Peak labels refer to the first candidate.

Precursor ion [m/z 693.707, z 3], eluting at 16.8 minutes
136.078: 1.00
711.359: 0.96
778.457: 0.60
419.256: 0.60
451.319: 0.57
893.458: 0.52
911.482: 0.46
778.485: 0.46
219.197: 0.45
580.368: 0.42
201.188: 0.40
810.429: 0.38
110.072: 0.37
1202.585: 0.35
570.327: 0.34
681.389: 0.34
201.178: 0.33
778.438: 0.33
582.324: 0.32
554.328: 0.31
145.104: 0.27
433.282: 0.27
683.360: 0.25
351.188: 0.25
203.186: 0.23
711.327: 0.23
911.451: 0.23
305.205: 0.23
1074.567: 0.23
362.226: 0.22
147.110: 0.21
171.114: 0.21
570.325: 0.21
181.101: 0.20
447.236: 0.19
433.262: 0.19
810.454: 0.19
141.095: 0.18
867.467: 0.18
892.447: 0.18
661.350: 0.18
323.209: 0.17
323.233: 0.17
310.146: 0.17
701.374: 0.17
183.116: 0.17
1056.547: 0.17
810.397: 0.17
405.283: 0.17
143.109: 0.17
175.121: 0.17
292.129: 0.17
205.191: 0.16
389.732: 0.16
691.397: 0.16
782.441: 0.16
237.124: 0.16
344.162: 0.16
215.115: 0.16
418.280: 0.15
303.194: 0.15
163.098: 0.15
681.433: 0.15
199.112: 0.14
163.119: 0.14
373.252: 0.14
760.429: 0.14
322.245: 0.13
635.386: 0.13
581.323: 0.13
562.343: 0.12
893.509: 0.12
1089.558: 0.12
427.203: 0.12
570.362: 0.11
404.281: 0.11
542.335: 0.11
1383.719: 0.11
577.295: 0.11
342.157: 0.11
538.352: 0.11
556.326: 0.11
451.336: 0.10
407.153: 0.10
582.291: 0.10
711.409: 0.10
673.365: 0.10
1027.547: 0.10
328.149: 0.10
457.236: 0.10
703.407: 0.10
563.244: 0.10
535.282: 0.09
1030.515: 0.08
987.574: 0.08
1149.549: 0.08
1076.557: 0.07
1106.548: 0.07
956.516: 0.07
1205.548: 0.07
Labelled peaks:
451.32: y1+ +K[iTRAQ8plex]
580.37: y2+ +E
778.46: y4+ +PT
389.73: y4++
419.26: b1+ +[iTRAQ8plex]-N
582.32: b2+ +Y
711.36: b3+ +E
810.43: b4+ +V
911.48: b5+ +T
1202.59: b7+ +YQ
562.34: y2-H2O+
987.57: y6-H2O+
893.46: b5-H2O+
1056.55: b6-H2O+
554.33: a2+
683.36: a3+
328.15: int PTE
136.08: imm Y
Peptide: [iTRAQ8plex]-NYEVTYQVPTEK[iTRAQ8plex] (0.99)
Modifications: an iTRAQ 8-plex tag on the N-terminus and an iTRAQ 8-plex tag on K12
Formula: C80[13C]14H147N21[15N]2O29
Measured neutral mass: 2078.099 Da
Residues whose order the peaks leave open: Y6-Q7, P9-T10

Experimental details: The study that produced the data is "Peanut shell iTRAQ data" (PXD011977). The sample under study is from Arachis hypogaea. Recorded for this sample: run type: fraction series; material: shell; extract: high-pH reversed-phase peptide fraction; itraq channels: mixed treatment conditions. The sample was digested using trypsin. Note that the instrument was TripleTOF 5600.